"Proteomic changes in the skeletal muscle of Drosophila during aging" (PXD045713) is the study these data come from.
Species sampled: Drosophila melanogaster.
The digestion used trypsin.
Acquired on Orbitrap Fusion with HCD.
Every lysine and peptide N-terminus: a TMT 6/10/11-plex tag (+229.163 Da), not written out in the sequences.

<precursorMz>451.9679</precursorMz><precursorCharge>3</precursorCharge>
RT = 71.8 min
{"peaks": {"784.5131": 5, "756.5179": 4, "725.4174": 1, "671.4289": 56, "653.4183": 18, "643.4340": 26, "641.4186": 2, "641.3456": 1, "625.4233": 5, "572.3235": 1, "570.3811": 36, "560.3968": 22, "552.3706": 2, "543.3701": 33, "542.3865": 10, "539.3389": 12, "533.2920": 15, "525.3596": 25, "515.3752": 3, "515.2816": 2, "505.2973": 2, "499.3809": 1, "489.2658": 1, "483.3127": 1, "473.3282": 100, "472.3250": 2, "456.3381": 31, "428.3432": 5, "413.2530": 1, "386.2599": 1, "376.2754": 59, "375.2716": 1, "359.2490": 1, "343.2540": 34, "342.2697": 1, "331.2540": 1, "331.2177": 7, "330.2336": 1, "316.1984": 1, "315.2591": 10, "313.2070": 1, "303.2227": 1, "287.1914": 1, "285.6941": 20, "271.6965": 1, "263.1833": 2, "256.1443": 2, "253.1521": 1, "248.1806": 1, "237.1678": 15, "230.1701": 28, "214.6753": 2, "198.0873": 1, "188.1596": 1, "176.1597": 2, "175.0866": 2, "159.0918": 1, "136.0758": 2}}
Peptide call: LISQIPPK - confident, 99%
Molecular formula: C58[13C]8H114N12[15N]2O15 | Monoisotopic mass: 1352.8797 Da | Mass error: +1.6 ppm | Backbone bonds with an ion: 7 of 7 | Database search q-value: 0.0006 | Protein match: Proline dehydrogenase 1, mitochondrial (slgA, Q04499) | Location: 412-419 | Residues whose order the peaks leave open: none
Peak labels:
intact tag 230.1701
y2++ 237.1678
y3++ 285.6941
a1 315.2591
b1 343.2540
y1-NH3 359.2490
y1 376.2754
a2 428.3432
b2 456.3381
y2 473.3282
a3 515.3752
b3-H2O 525.3596
b3 543.3701
y3-H2O 552.3706
y3 570.3811
a4 643.4340
b4-H2O 653.4183
b4 671.4289
a5 756.5179
b5 784.5131